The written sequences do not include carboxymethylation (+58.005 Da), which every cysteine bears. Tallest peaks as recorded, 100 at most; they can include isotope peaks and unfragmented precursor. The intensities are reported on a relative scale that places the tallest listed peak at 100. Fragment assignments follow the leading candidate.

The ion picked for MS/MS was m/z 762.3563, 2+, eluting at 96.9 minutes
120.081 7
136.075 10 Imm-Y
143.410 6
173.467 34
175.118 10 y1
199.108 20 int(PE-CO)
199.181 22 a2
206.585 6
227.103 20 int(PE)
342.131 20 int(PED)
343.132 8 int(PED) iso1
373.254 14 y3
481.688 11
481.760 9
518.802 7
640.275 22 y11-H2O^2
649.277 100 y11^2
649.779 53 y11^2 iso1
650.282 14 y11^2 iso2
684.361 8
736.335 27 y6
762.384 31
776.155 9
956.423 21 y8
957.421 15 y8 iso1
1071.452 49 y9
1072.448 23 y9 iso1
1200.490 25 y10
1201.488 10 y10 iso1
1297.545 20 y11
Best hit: LLPEDGYSCDVVR
ID confidence: 0.99
Modified residues: only the fixed ones
Formula: C65H102N16O24S
Intensity explained: 80%
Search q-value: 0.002
From protein: Afadin (AFDN, P55196)
Location: 934-946
Organism: Homo sapiens
Observed mass: 1522.698 Da

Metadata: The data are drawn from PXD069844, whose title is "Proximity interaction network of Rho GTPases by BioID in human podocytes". Sample species: Homo sapiens. Doxycycline-induced BirA-Rho GTPase, 50 uM biotin 16 h, RIPA lysis, streptavidin pulldown, gel stacking band, trypsin digestion, nanoLC 3 h gradient, Orbitrap Fusion HCD, Mascot search. Experimental condition: material: immortalized podocytes, streptavidin pulldown; treatment: BioID bait Rac1; genotype: wild type. Digestion enzyme: trypsin. Instrument | Orbitrap Fusion.